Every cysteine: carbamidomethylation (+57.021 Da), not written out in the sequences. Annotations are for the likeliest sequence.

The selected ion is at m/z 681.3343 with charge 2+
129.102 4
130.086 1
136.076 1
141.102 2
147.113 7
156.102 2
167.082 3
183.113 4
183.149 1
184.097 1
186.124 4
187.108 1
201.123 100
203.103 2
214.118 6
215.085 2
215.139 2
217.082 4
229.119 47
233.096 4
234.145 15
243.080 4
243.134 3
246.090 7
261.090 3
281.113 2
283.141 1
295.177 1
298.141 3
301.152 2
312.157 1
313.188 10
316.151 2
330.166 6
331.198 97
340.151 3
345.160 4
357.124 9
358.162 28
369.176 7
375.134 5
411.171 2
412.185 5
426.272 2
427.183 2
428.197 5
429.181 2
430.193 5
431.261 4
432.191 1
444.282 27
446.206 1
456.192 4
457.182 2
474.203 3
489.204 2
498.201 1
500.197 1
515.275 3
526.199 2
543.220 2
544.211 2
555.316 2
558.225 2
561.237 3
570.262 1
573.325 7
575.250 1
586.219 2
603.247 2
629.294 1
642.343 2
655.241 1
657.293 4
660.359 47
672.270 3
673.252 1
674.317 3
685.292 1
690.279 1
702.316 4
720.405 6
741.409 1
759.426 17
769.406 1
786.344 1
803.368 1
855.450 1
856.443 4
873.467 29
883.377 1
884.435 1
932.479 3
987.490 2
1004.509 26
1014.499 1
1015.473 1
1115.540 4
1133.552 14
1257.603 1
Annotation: 147.113 y1, 234.145 y2, 331.198 y3, 444.282 y4, 573.325 y5, 660.359 y6, 759.426 y7, 873.467 y8, 1004.509 y9, 1133.552 y10, 229.119 b2, 358.162 b3, 489.204 b4, 603.247 b5, 702.316 b6, 129.102 y1-H2O, 130.086 y1-NH3, 313.188 y3-H2O, 426.272 y4-H2O, 555.316 y5-H2O, 642.343 y6-H2O, 741.409 y7-H2O, 855.450 y8-H2O, 856.443 y8-NH3, 987.490 y9-NH3, 1115.540 y10-H2O, 340.151 b3-H2O, 586.219 b5-NH3, 685.292 b6-NH3, 201.123 a2, 330.166 a3, 575.250 a5, 674.317 a6, 186.124 internal NV-CO, 187.108 internal VS, 214.118 internal NV, 215.139 internal LE-CO, 217.082 internal SE, 233.096 internal EM-CO, 243.080 internal EM-H2O, 243.134 internal LE, 246.090 internal MN, 261.090 internal EM, 283.141 internal NVS-H2O, 298.141 internal VSE-H2O, 301.152 internal NVS, 316.151 internal VSE, 345.160 internal MNV, 357.124 internal EMN-H2O, 375.134 internal EMN, 430.193 internal NVSE, 432.191 internal MNVS, 474.203 internal EMNV
Call: DLEMNVSELPSK (prob. 0.99)
Mass error: -0.3 ppm
Backbone bonds with an ion: 10 of 11
Observed mass: 1360.654 Da
Stretches of unproven order: D1-L2

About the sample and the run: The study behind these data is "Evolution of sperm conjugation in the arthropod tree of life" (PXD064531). Experimental condition: organism: Cuerna striata; material: spermatostyles (pooled from several males); extract: SDS-PAGE gel slice, in-gel tryptic digest; fraction: gel slice 2. Digest: trypsin. The instrument was Orbitrap Fusion Lumos.